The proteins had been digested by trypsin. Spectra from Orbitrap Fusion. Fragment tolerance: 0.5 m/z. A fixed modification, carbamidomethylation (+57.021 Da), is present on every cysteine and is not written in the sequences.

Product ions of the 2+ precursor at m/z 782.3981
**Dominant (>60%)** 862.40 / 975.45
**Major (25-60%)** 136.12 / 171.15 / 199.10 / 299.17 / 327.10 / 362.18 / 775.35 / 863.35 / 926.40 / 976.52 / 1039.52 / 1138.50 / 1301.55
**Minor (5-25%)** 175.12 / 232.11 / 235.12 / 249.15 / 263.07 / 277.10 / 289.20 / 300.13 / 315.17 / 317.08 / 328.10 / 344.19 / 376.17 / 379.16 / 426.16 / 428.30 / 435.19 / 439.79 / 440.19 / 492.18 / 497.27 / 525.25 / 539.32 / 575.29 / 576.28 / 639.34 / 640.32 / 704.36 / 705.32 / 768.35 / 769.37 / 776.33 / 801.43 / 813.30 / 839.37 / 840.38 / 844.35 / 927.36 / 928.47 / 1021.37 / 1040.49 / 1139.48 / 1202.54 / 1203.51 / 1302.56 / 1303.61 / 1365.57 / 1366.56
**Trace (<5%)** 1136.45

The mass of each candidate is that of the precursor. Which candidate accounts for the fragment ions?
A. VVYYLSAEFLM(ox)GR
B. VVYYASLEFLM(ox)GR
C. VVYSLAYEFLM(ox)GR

Selected: A, VVYYLSAEFLM(ox)GR. Tally of matched b and y ions: 14 for A, 12 for B and 10 for C.

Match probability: 0.99
Fragment matches: 136.12 -> immonium Y | 171.15 -> a2 | 175.12 -> y1 | 199.10 -> b2 | 232.11 -> y2 | 344.19 -> b3-H2O | 362.18 -> b3 | 379.16 -> y3 | 492.18 -> y4 | 497.27 -> a4 | 525.25 -> b4 | 639.34 -> y5 | 640.32 -> y5 M+1 | 768.35 -> y6 | 769.37 -> y6 M+1 | 839.37 -> y7 | 840.38 -> y7 M+1 | 926.40 -> y8 | 927.36 -> y8 M+1 | 1039.52 -> y9 | 1040.49 -> y9 M+1 | 1202.54 -> y10 | 1203.51 -> y10 M+1 | 1365.57 -> y11 | 1366.56 -> y11 M+1